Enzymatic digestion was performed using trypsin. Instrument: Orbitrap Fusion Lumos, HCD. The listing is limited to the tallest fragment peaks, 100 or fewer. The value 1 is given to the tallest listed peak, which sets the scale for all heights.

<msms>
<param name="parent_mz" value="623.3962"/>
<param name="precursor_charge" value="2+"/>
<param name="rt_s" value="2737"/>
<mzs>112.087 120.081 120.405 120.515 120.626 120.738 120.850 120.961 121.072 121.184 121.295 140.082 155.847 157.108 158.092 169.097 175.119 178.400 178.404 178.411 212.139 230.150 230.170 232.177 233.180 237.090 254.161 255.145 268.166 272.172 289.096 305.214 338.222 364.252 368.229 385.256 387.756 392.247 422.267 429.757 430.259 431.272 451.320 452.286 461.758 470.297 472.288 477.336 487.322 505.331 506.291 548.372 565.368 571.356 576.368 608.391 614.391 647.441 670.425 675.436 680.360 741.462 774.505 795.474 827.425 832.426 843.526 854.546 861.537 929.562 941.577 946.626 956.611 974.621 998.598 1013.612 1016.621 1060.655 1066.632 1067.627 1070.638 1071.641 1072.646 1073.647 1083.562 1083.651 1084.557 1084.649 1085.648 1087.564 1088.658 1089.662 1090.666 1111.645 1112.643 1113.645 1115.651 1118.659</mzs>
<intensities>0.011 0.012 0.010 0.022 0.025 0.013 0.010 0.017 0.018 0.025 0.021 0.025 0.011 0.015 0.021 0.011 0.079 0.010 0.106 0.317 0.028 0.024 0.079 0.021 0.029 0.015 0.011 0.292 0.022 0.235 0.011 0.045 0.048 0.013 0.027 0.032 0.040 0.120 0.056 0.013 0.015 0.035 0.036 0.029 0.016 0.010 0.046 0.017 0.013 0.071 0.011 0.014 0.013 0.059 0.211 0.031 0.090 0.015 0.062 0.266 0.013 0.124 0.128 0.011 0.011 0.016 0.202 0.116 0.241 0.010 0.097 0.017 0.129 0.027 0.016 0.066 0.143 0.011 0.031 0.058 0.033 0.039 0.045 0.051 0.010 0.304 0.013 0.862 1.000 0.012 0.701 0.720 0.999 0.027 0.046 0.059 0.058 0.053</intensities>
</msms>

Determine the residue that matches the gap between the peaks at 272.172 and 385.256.
The observed gap, 113.084, agrees with the residue mass of leucine or isoleucine (L/I), 113.084.

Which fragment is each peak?
- y1 +R, 175.119
- y2 +P, 272.172
- y3 +I, 385.256
- y4 +S, 472.288
- y5 +V, 571.356
- y6 +V, 670.425
- y7 +A, 741.462
- y8 +I, 854.546
- b1 +(tmtpro)-S, 392.247
- b2 +I, 505.331
- b3 +A, 576.368
- b4 +V, 675.436
- b5 +V, 774.505
- b6 +S, 861.537
- b7 +I, 974.621
- y1-H2O, 157.108
- y1-NH3, 158.092
- y2-H2O, 254.161
- y2-NH3, 255.145
- y3-NH3, 368.229
- b2-H2O, 487.322
- b6-H2O, 843.526
- b7-H2O, 956.611
- a1, 364.252
- a2, 477.336
- a3, 548.372
- a4, 647.441
- a7, 946.626
- parent-H2O++, 614.391
- imm R-NH3, 112.087
- tag ion, 305.214

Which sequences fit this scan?
* (tmtpro)-SIAVVSIPR: 0.99

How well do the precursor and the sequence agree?
The theoretical m/z is 623.3961, which gives an error of +0.1 ppm.

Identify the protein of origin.
Amino acid transporter heavy chain SLC3A2 (SLC3A2, P08195), residues 9 to 17.

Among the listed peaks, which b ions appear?
b1, b2, b3, b4, b5, b6 and b7.

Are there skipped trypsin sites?
Missed cleavages: none.